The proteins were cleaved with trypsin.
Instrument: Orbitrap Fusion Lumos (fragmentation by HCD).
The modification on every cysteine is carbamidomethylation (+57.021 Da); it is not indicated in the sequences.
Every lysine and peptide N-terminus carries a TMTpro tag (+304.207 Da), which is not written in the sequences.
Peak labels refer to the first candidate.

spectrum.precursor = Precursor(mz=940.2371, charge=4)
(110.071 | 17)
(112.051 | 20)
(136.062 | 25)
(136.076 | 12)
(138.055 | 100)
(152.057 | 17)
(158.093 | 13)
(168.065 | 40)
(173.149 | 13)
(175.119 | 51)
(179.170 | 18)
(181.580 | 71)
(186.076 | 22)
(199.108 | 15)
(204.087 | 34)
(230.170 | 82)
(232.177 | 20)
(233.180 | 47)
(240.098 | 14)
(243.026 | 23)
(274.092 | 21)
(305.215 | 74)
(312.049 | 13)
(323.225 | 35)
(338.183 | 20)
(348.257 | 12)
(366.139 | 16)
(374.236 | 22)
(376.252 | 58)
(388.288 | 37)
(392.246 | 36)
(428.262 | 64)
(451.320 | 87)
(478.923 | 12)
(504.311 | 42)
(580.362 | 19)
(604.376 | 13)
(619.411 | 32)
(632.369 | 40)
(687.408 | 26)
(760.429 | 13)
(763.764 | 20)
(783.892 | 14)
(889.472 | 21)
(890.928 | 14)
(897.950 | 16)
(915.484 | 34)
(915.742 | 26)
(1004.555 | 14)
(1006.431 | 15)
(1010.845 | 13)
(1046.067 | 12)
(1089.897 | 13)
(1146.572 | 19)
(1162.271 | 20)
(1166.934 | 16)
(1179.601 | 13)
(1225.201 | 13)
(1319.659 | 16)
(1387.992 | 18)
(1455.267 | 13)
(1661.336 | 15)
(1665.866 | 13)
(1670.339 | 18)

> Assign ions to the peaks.
m/z 451.320: y1
m/z 580.362: y2
m/z 687.408: y9^3+
m/z 763.764: y11^3+
m/z 376.252: b1
m/z 504.311: b2
m/z 632.369: b3
m/z 760.429: b4
m/z 889.472: b5
m/z 1146.572: b7
m/z 348.257: a1
m/z 604.376: a3
m/z 915.742: p-H3PO4^4+
m/z 305.215: whole tag

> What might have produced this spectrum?
AQQQEEQGS[Phospho]VNDVKEEEKEEK (near certain)

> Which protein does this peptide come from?
Ribosomal biogenesis protein LAS1L (LAS1L, Q9Y4W2), residues 552 to 572.

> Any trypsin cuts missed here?
2 found, after K14 and K18.